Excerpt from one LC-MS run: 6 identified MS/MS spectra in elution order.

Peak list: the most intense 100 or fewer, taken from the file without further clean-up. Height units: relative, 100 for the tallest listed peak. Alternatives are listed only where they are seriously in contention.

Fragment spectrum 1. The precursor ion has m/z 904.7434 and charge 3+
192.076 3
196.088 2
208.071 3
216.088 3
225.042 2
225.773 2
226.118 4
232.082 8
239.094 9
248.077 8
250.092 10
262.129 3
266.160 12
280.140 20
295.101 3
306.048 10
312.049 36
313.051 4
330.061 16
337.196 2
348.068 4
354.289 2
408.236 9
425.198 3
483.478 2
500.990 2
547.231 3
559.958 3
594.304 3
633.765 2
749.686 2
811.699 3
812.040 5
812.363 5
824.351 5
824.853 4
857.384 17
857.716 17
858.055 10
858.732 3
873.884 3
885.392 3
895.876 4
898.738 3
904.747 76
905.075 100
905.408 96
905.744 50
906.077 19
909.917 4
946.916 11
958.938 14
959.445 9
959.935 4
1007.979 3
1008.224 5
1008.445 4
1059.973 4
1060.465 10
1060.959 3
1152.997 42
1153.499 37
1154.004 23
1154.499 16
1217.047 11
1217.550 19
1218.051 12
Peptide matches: {"AAHKGESDVAVGPVEGDEDREEMER": 0.90}
Mods: none; Elemental formula: C109H174N34O45S; Precursor error: -0.3 ppm; Share of listed intensity explained: 73%; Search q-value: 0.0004
Peak annotations: b3-H2O = 262.129, b3 = 280.140, internal-AHK = 337.196, b4 = 408.236, y6++ = 425.198, y8++ = 547.231, b6 = 594.304, y22+++ = 811.699, y22+++ isotope = 812.040, y14++ = 824.351, y14++ isotope = 824.853, y23+++ = 857.384, y23+++ isotope = 857.716, y23+++ 2nd isotope = 858.055, y15++ = 873.884, parent-H2O+++ = 898.738, parent+++ = 904.747, parent+++ isotope = 905.075, parent+++ 2nd isotope = 905.408, parent+++ 3rd isotope = 905.744, y17++ = 958.938, y17++ isotope = 959.445, y19++ = 1059.973, y21++ = 1152.997, y21++ isotope = 1153.499, y21++ 2nd isotope = 1154.004, y21++ 3rd isotope = 1154.499, y22++ = 1217.047, y22++ isotope = 1217.550, y22++ 2nd isotope = 1218.051

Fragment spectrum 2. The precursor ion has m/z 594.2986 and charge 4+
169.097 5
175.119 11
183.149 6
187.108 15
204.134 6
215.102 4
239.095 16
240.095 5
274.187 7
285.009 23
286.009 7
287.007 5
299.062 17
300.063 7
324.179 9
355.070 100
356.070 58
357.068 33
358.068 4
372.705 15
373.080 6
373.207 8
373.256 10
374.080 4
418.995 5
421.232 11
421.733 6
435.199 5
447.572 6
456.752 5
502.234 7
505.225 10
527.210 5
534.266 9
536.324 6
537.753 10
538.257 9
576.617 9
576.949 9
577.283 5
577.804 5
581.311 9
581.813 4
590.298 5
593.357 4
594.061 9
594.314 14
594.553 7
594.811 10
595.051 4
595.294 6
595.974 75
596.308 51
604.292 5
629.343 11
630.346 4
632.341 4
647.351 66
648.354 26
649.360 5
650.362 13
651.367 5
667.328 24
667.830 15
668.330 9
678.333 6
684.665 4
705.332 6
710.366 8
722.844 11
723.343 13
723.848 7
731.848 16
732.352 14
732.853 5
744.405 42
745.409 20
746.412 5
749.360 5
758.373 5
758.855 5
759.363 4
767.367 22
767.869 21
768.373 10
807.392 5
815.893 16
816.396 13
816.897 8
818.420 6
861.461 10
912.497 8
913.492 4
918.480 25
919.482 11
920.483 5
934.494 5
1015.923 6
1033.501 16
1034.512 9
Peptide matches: {"LVRYDPPAEGDKDGPNGGYVVR": 0.99}
Mods: none; Elemental formula: C104H160N30O34; Precursor error: -2.5 ppm; Share of listed intensity explained: 52%; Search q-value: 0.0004
Peak annotations: internal-PA = 169.097, y1 = 175.119, y2 = 274.187, b5++ = 324.179, b6++ = 372.705, b6++ isotope = 373.207, y3 = 373.256, b7++ = 421.232, b7++ isotope = 421.733, internal-RYD = 435.199, b8++ = 456.752, y19++++ = 502.234, internal-VRYD = 534.266, y4 = 536.324, y17+++ = 576.617, y17+++ isotope = 576.949, y17+++ 2nd isotope = 577.283, y11++ = 581.311, y11++ isotope = 581.813, b5-H2O = 629.343, b5-H2O isotope = 630.346, b5 = 647.351, b5 isotope = 648.354, b5 2nd isotope = 649.360, y6 = 650.362, y6 isotope = 651.367, y13++ = 667.328, y13++ isotope = 667.830, y13++ 2nd isotope = 668.330, y14-H2O++ = 722.844, y14-NH3++ = 723.343, y14-NH3++ isotope = 723.848, y14++ = 731.848, y14++ isotope = 732.352, y14++ 2nd isotope = 732.853, b6 = 744.405, b6 isotope = 745.409, b6 2nd isotope = 746.412, y15-H2O++ = 758.373, y15-NH3++ = 758.855, y15-NH3++ isotope = 759.363, y15++ = 767.367, y15++ isotope = 767.869, y15++ 2nd isotope = 768.373, y16-NH3++ = 807.392, y16++ = 815.893, y16++ isotope = 816.396, y16++ 2nd isotope = 816.897, y8 = 861.461, b8 = 912.497, b8 isotope = 913.492, y9 = 918.480, y9 isotope = 919.482, y9 2nd isotope = 920.483, y10 = 1033.501, y10 isotope = 1034.512

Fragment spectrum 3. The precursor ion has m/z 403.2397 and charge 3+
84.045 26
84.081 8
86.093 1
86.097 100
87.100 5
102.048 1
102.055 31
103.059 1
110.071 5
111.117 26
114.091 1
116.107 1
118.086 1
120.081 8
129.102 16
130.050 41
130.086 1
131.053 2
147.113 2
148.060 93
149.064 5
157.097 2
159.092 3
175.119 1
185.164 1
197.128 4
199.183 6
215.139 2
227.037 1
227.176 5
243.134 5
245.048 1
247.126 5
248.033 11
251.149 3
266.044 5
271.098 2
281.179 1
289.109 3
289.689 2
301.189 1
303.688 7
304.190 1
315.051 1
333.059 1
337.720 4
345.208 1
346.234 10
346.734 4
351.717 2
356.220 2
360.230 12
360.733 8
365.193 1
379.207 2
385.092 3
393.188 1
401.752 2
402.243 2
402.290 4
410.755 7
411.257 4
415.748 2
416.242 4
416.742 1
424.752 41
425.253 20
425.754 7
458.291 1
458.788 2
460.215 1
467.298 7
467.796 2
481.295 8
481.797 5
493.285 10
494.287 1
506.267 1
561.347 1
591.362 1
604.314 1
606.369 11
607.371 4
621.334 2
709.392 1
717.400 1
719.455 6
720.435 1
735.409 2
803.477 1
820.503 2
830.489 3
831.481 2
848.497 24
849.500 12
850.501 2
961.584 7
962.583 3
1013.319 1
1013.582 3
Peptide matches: {"KVQHLLEIVE": 0.99}
Mods: none; Elemental formula: C55H94N14O16; Precursor error: +0.0 ppm; Share of listed intensity explained: 75%; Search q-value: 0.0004
Peak annotations: immonium E-H2O = 84.045, immonium K-NH3 = 84.081, immonium L/I = 86.097, immonium L/I isotope = 87.100, immonium E = 102.055, immonium E isotope = 103.059, immonium H = 110.071, y1-H2O = 130.050, y1-H2O isotope = 131.053, y1 = 148.060, y1 isotope = 149.064, internal-LE-CO = 215.139, internal-LL = 227.176, internal-LE = 243.134, y2 = 247.126, internal-HL = 251.149, b5++ = 303.688, b5++ isotope = 304.190, b6-NH3++ = 351.717, internal-LLE = 356.220, b6++ = 360.230, b6++ isotope = 360.733, internal-VQH = 365.193, internal-QHL = 379.207, b7-H2O++ = 415.748, b7-NH3++ = 416.242, b7-NH3++ isotope = 416.742, b7++ = 424.752, b7++ isotope = 425.253, b7++ 2nd isotope = 425.754, b8++ = 481.295, b8++ isotope = 481.797, b4 = 493.285, b4 isotope = 494.287, b5 = 606.369, b5 isotope = 607.371, b6 = 719.455, a7 = 820.503, b7-H2O = 830.489, b7 = 848.497, b7 isotope = 849.500, b7 2nd isotope = 850.501, b8 = 961.584, b8 isotope = 962.583

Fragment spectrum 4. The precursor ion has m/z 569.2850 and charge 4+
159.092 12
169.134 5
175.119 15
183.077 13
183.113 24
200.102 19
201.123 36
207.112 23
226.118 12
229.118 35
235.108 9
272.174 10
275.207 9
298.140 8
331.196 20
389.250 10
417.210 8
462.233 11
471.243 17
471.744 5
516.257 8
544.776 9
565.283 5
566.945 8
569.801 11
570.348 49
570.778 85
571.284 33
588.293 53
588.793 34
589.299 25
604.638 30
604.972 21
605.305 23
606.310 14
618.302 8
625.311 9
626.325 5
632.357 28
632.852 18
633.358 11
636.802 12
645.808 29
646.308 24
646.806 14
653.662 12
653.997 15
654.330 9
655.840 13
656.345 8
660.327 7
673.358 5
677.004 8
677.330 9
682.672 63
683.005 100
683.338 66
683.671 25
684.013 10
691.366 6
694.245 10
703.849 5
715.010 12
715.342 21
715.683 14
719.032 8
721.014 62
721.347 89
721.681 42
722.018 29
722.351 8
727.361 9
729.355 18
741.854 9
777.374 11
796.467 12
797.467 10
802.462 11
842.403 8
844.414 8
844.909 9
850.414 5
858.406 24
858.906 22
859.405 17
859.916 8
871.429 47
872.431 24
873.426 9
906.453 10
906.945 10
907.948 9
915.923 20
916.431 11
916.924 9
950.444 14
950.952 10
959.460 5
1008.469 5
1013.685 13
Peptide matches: {"LDSFLEAEARRDPWEGAPSK": 0.90}
Mods: none; Elemental formula: C100H152N28O33; Precursor error: +1.4 ppm; Share of listed intensity explained: 46%; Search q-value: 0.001
Peak annotations: immonium W = 159.092, a2 = 201.123, internal-GAP = 226.118, b2 = 229.118, b3-H2O = 298.140, y3 = 331.196, y15+++ = 566.945, y6 = 588.293, y6 isotope = 589.299, y16+++ = 604.638, y16+++ isotope = 604.972, y16+++ 2nd isotope = 605.305, y17+++ = 653.662, y17+++ isotope = 653.997, y17+++ 2nd isotope = 654.330, y18+++ = 682.672, y18+++ isotope = 683.005, y18+++ 2nd isotope = 683.338, y18+++ 3rd isotope = 683.671, y19+++ = 721.014, y19+++ isotope = 721.347, y19+++ 2nd isotope = 721.681, y19+++ 3rd isotope = 722.018, y8 = 871.429, y8 isotope = 872.431, y16++ = 906.453

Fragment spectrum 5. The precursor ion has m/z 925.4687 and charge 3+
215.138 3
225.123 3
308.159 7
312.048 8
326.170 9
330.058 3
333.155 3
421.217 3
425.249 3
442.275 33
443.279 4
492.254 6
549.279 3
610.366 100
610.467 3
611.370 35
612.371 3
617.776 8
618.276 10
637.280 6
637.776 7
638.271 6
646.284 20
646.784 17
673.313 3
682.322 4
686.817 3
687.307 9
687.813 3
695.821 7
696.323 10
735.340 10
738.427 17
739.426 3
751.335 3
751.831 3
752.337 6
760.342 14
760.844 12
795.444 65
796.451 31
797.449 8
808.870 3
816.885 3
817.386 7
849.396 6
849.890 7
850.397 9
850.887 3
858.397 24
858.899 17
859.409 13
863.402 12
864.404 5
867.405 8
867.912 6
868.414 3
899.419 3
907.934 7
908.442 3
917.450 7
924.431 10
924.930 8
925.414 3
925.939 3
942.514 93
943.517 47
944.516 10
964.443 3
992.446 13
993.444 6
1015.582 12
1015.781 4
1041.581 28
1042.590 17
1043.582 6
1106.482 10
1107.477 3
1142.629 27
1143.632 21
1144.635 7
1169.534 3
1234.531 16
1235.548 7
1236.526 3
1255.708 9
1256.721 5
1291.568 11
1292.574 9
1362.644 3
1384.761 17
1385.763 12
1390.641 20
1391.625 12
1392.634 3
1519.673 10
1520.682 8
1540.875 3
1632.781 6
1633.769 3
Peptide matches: {"RYTAGGEQENQGVELTVFGQPAPGLR": 0.99}
Mods: none; Elemental formula: C120H188N36O40; Precursor error: +2.1 ppm; Share of listed intensity explained: 84%; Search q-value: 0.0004
Peak annotations: internal-LT = 215.138, internal-FGQ = 333.155, b3 = 421.217, y4-NH3 = 425.249, y4 = 442.275, y4 isotope = 443.279, b4 = 492.254, b5 = 549.279, y6 = 610.366, y6 isotope = 611.370, y6 2nd isotope = 612.371, b11++ = 617.776, b11++ isotope = 618.276, b12-H2O++ = 637.280, b12-NH3++ = 637.776, b12++ = 646.284, b12++ isotope = 646.784, b13-H2O++ = 686.817, b13-NH3++ = 687.307, b13-NH3++ isotope = 687.813, b13++ = 695.821, b13++ isotope = 696.323, b7 = 735.340, y7 = 738.427, y7 isotope = 739.426, b14-H2O++ = 751.335, b14-NH3++ = 751.831, b14++ = 760.342, b14++ isotope = 760.844, y8 = 795.444, y8 isotope = 796.451, y8 2nd isotope = 797.449, b15++ = 816.885, b16-H2O++ = 858.397, b16-H2O++ isotope = 858.899, b8 = 863.402, b8 isotope = 864.404, b16++ = 867.405, b16++ isotope = 867.912, b16++ 2nd isotope = 868.414, b17-H2O++ = 907.934, b17-H2O++ isotope = 908.442, y9 = 942.514, y9 isotope = 943.517, y9 2nd isotope = 944.516, a9 = 964.443, b9 = 992.446, b9 isotope = 993.444, y10 = 1041.581, y10 isotope = 1042.590, b10 = 1106.482, b10 isotope = 1107.477, y11 = 1142.629, y11 isotope = 1143.632, y11 2nd isotope = 1144.635, b11 = 1234.531, y12 = 1255.708, y12 isotope = 1256.721, b12 = 1291.568, b12 isotope = 1292.574, a13 = 1362.644, y13 = 1384.761, y13 isotope = 1385.763, b13 = 1390.641, b14 = 1519.673, b14 isotope = 1520.682, b15 = 1632.781

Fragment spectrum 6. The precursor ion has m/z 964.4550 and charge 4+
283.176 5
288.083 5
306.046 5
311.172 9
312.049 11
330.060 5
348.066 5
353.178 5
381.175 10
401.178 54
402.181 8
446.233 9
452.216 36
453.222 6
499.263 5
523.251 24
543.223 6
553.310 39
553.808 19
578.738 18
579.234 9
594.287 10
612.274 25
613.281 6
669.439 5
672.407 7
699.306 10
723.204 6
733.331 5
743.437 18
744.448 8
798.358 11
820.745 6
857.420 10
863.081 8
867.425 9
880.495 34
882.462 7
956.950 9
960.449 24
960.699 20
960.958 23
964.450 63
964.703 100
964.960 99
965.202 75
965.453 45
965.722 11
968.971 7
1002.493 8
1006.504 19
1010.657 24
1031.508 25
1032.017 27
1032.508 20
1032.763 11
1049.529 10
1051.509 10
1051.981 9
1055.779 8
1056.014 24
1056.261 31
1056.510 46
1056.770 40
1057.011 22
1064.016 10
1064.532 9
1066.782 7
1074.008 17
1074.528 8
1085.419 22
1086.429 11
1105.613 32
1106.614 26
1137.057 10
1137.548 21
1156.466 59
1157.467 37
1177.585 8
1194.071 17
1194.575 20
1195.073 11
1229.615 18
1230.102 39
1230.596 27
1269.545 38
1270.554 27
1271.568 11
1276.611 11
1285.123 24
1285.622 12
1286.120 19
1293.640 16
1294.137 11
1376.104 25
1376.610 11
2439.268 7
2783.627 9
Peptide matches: {"REDPNWGDDAIQANFDTFHYTNAAPQHALLNQGK": 0.90}
Mods: none; Elemental formula: C169H244N50O55; Precursor error: +2.0 ppm; Share of listed intensity explained: 50%; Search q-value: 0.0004
Peak annotations: internal-GDD = 288.083, b3 = 401.178, b3 isotope = 402.181, y4 = 446.233, b9++ = 543.223, y10++ = 553.310, y10++ isotope = 553.808, b10++ = 578.738, b5 = 612.274, b5 isotope = 613.281, y6 = 672.407, b12++ = 699.306, y7 = 743.437, b6 = 798.358, y8 = 880.495, parent++++ = 964.450, parent++++ isotope = 964.703, parent++++ 2nd isotope = 964.960, b9 = 1085.419, b9 isotope = 1086.429, y10 = 1105.613, y10 isotope = 1106.614, y20++ = 1137.057, b10 = 1156.466, b10 isotope = 1157.467, y21++ = 1194.071, y21++ isotope = 1194.575, y21++ 2nd isotope = 1195.073, y22++ = 1229.615, b11 = 1269.545, b11 isotope = 1270.554, b11 2nd isotope = 1271.568, y23-NH3++ = 1285.123, y23-NH3++ isotope = 1285.622, y23-NH3++ 2nd isotope = 1286.120, y23++ = 1293.640, y23++ isotope = 1294.137

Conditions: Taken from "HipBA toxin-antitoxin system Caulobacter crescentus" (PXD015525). The biological material was derived from Caulobacter vibrioides NA1000. The study examines three hipBA toxin-antitoxin modules in Caulobacter crescentus and their role in antibiotic persistence and phosphorylation of aminoacyl-tRNA synthetases. These runs are an initial phosphoproteome of unstressed wild-type NA1000 in exponential growth, analysed as strong cation exchange fractions enriched for phosphopeptides. Sample conditions: strain: NA1000; material: cells; genotype: wild type; time: exponential phase; medium: PYE; extract: SCX fraction, IMAC phosphopeptide enrichment. The protease here was trypsin. MS instrument: Q Exactive | fragmentation: HCD.